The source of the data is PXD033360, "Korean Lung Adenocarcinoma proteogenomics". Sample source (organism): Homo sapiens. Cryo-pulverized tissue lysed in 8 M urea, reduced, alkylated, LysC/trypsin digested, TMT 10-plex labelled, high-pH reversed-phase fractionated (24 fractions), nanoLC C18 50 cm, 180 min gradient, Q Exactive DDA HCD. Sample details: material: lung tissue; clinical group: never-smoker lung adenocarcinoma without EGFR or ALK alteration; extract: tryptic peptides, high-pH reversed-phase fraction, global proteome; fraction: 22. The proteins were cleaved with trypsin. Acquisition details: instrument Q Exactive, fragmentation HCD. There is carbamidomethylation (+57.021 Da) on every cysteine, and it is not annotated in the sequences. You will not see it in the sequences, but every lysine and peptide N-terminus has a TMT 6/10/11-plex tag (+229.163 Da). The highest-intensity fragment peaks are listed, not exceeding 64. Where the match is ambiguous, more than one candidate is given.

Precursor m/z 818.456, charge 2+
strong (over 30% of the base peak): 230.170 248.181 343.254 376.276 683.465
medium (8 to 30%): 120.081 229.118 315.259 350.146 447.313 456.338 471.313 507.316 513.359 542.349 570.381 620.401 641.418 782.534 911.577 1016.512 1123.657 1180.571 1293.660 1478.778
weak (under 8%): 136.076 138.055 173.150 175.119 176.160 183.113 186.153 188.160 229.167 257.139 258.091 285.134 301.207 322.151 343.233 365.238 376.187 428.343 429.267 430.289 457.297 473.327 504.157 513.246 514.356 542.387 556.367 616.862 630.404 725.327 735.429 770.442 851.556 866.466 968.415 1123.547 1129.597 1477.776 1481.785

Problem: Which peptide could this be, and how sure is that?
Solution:
1. LLGPCMDIMK (confident)

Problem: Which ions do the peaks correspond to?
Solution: 230.170 [tag ion] | 343.254 [b1] | 376.276 [y1] | 315.259 [a1] | 456.338 [b2] | 507.316 [y2] | 1016.512 [b7] | 620.401 [y3] | 1180.571 [y8] | 1293.660 [y9] | 513.359 [b3] | 1123.547 [y7] | 735.429 [y4] | 428.343 [a2] | 866.466 [y5] | 770.442 [b5] | 1129.597 [b8] | 504.157 [int. PCMD]

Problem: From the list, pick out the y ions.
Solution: y1, y2, y3, y4, y5, y7, y8 and y9.

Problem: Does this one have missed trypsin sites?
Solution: No site was missed.

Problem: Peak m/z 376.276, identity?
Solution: m/z 376.276: y1, the last residue (K), charge 1+.